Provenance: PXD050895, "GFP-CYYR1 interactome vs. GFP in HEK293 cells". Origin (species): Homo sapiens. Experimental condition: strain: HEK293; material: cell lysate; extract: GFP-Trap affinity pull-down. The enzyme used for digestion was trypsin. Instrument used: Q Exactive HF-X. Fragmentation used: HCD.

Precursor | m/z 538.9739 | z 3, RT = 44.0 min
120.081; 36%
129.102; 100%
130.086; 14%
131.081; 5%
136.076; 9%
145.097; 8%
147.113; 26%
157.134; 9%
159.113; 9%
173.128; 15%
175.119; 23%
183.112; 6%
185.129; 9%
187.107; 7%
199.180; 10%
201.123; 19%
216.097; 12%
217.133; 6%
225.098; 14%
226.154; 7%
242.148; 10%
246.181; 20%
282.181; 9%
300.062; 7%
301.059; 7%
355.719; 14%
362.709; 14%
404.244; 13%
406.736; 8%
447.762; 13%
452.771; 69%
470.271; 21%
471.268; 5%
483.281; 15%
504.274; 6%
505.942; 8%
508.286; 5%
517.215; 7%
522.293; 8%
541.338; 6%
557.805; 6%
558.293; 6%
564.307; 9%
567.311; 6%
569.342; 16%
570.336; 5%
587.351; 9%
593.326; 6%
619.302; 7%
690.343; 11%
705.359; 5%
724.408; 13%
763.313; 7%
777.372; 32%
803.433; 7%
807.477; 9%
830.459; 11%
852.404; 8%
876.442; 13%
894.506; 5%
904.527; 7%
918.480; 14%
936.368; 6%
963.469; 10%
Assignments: 147.113 is y1 +K, 246.181 is y2 +V, 918.480 is y8, 470.271 is b4, 569.342 is b5 +V, 406.736 is b7++ +KD, 564.307 is b10++ +SLD, 129.102 is y1-H2O, 130.086 is y1-NH3
Call: RLAEVKDSLDIEVK
Confidence: secure
Alternatives: none found
PTMs: none; Error: +0.6 ppm; Intensity explained: 27%; Cleavages seen: 7 of 13; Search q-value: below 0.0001; Protein: Endophilin-A2 (SH3GL1, Q99961); Order not fixed by the main ion series: R1-E4, S8-D10, I11-E12
Further peaks fit a co-eluting peptide: LAGLHDAILR, charge 2, m/z 539.82; its peaks: 175.119 is y1, 185.129 is b2, 242.148 is b3, 587.351 is y5, 724.408 is y6, 904.527 is b9